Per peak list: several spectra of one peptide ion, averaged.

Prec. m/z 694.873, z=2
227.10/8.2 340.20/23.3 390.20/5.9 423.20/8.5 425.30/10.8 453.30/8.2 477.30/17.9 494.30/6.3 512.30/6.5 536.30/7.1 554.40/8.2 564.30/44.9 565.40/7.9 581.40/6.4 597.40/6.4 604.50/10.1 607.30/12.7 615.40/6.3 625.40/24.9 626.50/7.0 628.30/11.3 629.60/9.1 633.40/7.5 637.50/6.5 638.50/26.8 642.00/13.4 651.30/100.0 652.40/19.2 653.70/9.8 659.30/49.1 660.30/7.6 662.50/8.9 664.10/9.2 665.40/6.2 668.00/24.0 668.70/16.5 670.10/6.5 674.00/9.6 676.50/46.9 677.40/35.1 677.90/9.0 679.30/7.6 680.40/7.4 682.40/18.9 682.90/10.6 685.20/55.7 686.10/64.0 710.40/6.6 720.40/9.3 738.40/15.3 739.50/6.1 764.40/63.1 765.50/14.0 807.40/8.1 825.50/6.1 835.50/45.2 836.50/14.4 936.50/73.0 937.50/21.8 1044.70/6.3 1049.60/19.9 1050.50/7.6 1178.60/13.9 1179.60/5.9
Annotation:
  390.20 y(3) +NTR
  477.30 y(4) +S
  564.30 y(5) +S
  651.30 y(6) +S
  764.40 y(7) +L
  835.50 y(8) +A
  936.50 y(9) +T
  1049.60 y(10) +I
  1178.60 y(11) +E
  638.50 y(12)++ +P
  340.20 b(3) +LPE
  453.30 b(4) +I
  554.40 b(5) +T
  625.40 b(6) +A
  738.40 b(7) +L
  825.50 b(8) +S
  633.40 y(6)-H2O
  536.30 b(5)-H2O
  607.30 b(6)-H2O
  720.40 b(7)-H2O
  807.40 b(8)-H2O
  425.30 a(4)
  597.40 a(6)
  710.40 a(7)
  686.10 parent-H2O++
  565.40 y(5) M+1
  626.50 b(6) M+1
  652.40 y(6) M+1
  739.50 b(7) M+1
  765.50 y(7) M+1
  836.50 y(8) M+1
  937.50 y(9) M+1
  1050.50 y(10) M+1
  1179.60 y(11) M+1
ID: LPEITALSSSNTR 0.99
Modified residues: none
Elemental formula: C58H101N17O22
Monoisotopic mass: 1387.7307 Da
Source protein: U3 small nucleolar RNA-associated protein 21 homolog (SPCC1672.07, O14053)
Residues the ladder does not order: N11-R13

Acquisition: The sample derives from Schizosaccharomyces pombe. Peptide fragmentation: CID. Fragments were measured at unit resolution, so match them within 0.5 m/z.